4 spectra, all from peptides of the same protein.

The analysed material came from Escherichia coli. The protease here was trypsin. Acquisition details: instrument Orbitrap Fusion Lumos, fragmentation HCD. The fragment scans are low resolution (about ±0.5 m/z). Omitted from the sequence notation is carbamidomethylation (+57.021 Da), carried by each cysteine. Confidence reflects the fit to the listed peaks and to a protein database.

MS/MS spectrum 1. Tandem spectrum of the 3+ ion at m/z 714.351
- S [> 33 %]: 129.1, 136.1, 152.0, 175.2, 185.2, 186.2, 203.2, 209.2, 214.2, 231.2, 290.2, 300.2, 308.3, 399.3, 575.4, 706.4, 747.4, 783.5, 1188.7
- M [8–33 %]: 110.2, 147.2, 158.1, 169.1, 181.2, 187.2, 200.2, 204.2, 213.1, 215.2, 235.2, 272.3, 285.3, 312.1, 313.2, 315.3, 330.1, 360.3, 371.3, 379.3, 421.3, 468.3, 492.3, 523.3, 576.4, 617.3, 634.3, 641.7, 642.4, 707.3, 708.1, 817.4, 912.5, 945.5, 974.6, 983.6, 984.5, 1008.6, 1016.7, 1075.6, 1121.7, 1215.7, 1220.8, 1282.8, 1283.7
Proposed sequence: NANVVMVMGGNAAEAHPVGFR, secure, 99%
Peak annotations: 575.4 y5, 186.2 b2, 706.4 b15-H2O++, 300.2 b3, 175.2 y1, 399.3 b4, 783.5 y7, 1282.8 y13, 576.4 y5 isotope, 983.6 y9, 272.3 a3, 169.1 b2-NH3, 912.5 y8, 379.3 y3, 158.1 a2 or y1-NH3, 492.3 y9++, 200.2 b4++, 1283.7 y13 isotope, 984.5 y9 isotope, 371.3 a4, 110.2 H immonium, 641.7 y13++

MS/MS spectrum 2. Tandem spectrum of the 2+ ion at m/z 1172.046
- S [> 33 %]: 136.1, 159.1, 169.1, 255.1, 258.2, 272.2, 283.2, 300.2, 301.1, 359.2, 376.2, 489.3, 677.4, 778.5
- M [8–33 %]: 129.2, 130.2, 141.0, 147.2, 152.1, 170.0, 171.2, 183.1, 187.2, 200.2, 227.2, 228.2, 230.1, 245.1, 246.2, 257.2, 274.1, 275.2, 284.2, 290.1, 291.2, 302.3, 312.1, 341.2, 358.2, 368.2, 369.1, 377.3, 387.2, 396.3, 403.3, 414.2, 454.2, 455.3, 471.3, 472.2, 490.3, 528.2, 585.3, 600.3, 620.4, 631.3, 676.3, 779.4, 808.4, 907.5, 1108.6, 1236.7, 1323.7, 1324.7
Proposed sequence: WLSTGMLCASGASNETGMLTQK, secure, 99%
Peak annotations: 272.2 a2, 376.2 y3, 489.3 y4, 677.4 y6, 258.2 y2-NH3, 300.2 b2, 778.5 y7, 359.2 a3, 387.2 b3, 147.2 y1, 472.2 y4-NH3, 1236.7 y12, 257.2 y2-H2O, 1108.6 y10, 779.4 y7 isotope, 369.1 b3-H2O, 275.2 y2, 907.5 y8, 1323.7 y13, 358.2 y3-H2O, 676.3 b6, 471.3 y4-H2O, 620.4 y5

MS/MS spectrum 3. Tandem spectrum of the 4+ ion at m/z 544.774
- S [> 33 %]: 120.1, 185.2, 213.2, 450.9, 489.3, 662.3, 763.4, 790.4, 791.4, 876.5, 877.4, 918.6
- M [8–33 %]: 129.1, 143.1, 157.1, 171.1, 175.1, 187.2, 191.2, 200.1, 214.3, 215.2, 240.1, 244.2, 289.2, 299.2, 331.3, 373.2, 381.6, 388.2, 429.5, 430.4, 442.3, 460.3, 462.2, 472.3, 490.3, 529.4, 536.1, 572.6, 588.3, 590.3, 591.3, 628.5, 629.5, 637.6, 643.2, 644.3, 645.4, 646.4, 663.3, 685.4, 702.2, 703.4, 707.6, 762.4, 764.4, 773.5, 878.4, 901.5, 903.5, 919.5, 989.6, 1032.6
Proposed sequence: ADRDANFIEKNEQGVTVNR, secure, 99%
Peak annotations: 790.4 b7, 489.3 y4, 120.1 F immonium, 791.4 b7 isotope, 645.4 y6, 643.2 b6, 637.6 y11++ or b11++, 175.1 y1, 490.3 y4 isotope, 773.5 y7, 388.2 y3, 187.2 b2, 289.2 y2, 157.1 y1-H2O, 903.5 b8, 644.3 b6 isotope, 646.4 y6 isotope, 588.3 y5, 1032.6 b9

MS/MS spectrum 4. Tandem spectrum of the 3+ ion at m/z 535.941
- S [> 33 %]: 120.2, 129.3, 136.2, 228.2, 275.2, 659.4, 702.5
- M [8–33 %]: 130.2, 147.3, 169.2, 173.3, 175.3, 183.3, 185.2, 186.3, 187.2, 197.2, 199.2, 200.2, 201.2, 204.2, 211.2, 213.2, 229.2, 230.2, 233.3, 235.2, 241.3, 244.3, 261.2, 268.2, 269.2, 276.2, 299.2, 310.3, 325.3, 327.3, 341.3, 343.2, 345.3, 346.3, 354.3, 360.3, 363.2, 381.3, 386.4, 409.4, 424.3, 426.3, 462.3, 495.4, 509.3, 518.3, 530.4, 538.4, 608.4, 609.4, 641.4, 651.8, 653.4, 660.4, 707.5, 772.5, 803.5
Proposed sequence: QVDLQSYLEANTPK, probable, 95%
Peak annotations: 129.3 y1-H2O, 136.2 Y immonium, 228.2 b2, 659.4 y6, 772.5 y7, 244.3 y2, 345.3 y3, 173.3 y3++, 200.2 a2, 530.4 y5, 343.2 b3, 211.2 b2-NH3, 641.4 y6-H2O, 653.4 b6-H2O, 147.3 y1, 660.4 y6 isotope

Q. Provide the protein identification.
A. Formate dehydrogenase, nitrate-inducible, major subunit (fdnG, P24183).

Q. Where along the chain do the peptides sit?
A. ADRDANFIEKNEQGVTVNR (139-157), WLSTGMLCASGASNETGMLTQK (158-179), NANVVMVMGGNAAEAHPVGFR (222-242), QVDLQSYLEANTPK (475-488).

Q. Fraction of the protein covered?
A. 7%, that is 76 of 1015 residues.